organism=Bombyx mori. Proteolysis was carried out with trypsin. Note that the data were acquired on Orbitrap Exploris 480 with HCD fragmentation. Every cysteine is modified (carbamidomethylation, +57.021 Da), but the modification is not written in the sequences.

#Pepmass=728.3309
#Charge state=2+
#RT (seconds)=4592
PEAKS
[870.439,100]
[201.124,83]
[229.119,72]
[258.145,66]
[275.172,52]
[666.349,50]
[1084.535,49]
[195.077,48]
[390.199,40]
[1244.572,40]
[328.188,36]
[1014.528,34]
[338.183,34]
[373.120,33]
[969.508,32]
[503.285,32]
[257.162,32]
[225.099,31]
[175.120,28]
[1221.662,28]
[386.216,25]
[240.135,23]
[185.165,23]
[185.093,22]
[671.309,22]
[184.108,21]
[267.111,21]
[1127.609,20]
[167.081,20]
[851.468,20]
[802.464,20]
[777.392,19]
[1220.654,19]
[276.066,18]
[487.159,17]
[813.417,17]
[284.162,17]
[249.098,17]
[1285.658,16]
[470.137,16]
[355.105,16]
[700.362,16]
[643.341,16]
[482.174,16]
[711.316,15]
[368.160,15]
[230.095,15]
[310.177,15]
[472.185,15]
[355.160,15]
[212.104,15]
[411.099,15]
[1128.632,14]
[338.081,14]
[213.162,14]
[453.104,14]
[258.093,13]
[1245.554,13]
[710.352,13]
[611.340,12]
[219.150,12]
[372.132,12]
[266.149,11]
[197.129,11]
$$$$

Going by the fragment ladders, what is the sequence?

Precursor m/z 728.3309, charge 2+, neutral mass 1454.647 Da.

y series (read from the C-terminus; start 19.018, water plus a proton):
y2 275.172: +256.154 = a gap that fits K + Q (order open)
y3 390.199: +115.027 = D
y4 503.285: +113.086 = L/I
y5 666.349: +163.064 = Y
y6 813.417: +147.068 = F
y7 870.439: +57.022 = G
y8 969.508: +99.069 = V
y9 1084.535: +115.027 = D
y10 1244.572: +160.037 = C(+57.02)
Spacing between the final y ion and MH+: 211.08 = a gap that fits N + P (order open)

b series, N-terminal end first, starting from the mass of a proton (1.007):
b2 212.104: +211.097 = a gap that fits N + P (order open)
b3 372.132: +160.028 = C(+57.02)
b4 487.159: +115.027 = D

What the steps support is (211.097 Da)CDVGFYLD(256.154 Da); they leave the rest open. I and L are not distinguished.

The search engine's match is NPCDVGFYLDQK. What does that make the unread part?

211.097 = NP (calculated 211.096)
256.154 = QK (calculated 256.154)
Peptide mass: 1454.650 Da (calculated).

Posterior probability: 99%
Annotated peaks: 275.172 y2, 390.199 y3, 503.285 y4, 666.349 y5, 813.417 y6, 870.439 y7, 969.508 y8, 1084.535 y9, 1244.572 y10, 671.309 y11++, 212.104 b2, 372.132 b3, 487.159 b4, 257.162 y2-H2O, 258.145 y2-NH3, 195.077 b2-NH3, 355.105 b3-NH3, 470.137 b4-NH3, 184.108 a2, 368.160 internal GFY, 373.120 internal PCD, 472.185 internal PCDV